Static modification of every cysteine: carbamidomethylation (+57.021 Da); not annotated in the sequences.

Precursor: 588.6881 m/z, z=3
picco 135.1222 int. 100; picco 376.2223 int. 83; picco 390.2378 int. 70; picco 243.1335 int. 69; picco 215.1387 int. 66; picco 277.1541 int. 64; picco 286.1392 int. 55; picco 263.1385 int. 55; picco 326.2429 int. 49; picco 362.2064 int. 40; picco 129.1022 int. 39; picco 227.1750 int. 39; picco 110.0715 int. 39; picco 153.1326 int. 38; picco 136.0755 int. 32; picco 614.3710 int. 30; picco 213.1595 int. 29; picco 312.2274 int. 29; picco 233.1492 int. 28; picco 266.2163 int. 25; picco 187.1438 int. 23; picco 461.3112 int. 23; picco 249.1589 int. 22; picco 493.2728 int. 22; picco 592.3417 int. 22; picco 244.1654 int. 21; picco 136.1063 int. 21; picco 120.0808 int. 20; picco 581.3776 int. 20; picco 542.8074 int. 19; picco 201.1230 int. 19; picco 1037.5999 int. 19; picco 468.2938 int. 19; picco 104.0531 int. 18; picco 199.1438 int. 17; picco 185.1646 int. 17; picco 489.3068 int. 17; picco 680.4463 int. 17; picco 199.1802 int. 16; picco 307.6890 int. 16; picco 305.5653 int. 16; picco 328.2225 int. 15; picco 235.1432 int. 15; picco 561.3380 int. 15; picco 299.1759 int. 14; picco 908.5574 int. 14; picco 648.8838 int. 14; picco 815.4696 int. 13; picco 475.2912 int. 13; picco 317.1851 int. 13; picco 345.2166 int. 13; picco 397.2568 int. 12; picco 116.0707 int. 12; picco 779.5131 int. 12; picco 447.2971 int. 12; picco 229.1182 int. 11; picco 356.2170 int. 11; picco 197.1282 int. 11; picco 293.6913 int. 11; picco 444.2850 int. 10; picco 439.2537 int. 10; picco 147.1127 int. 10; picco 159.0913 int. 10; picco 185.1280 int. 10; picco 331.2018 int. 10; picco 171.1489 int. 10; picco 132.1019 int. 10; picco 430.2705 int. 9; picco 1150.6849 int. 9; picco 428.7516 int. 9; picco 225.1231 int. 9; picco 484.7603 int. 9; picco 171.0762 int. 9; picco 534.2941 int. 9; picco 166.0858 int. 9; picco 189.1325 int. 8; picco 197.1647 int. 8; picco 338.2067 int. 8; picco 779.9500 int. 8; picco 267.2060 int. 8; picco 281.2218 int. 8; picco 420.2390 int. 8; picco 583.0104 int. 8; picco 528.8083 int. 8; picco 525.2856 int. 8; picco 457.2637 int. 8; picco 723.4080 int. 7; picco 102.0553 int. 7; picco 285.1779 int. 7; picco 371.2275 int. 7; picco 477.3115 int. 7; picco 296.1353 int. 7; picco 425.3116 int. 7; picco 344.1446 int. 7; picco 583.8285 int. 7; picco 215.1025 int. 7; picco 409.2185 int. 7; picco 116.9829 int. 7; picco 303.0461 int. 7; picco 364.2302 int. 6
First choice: K(+6)ALTGHLEEVVLAMLK(+6) (prob. 99%)
Molecular formula: C67[13C]12H138N20O22S | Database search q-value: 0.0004 | Protein's organism: Mus musculus | Observed mass: 1763.042 Da
Assignments:
135.1222  y1-H2O
110.0715  H immonium
153.1326  y1
614.3710  b6
312.2274  internal VVL
266.2163  y2
493.2728  b9²⁺
592.3417  b11²⁺
136.1063  y1-NH3
581.3776  y5
542.8074  b10²⁺
1037.5999  y9
468.2938  y4
104.0531  M immonium
680.4463  y6
307.6890  b6²⁺
299.1759  b6-NH3²⁺
908.5574  y8
648.8838  b12²⁺
815.4696  y15²⁺
397.2568  y3
779.5131  y7
1150.6849  y10
428.7516  b8²⁺
484.7603  b9-NH3²⁺
534.2941  b10-NH3²⁺
189.1325  b2-NH3
779.9500  y14²⁺
420.2390  b8-NH3²⁺
583.0104  prec-NH3³⁺
723.4080  y13²⁺
102.0553  E immonium
477.3115  b5
296.1353  internal TGH
583.8285  b11-NH3²⁺
409.2185  internal LTGH
364.2302  b7²⁺

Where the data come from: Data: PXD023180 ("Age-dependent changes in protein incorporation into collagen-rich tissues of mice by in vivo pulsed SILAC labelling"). In terms of species, the sample is from Mus musculus. Male mice were fed a heavy-lysine SILAC diet for 3-week pulses at different ages (weaning to 7 weeks, with or without a 3-week light chase; 12–15 weeks; 42–45 weeks). The study measured new protein incorporation into cartilage, bone, skin and plasma to follow proteome turnover during skeletal growth and ageing. Recorded for this sample: treatment: pulsed SILAC heavy lysine diet. The digestion used trypsin. Method used for fragmentation: HCD.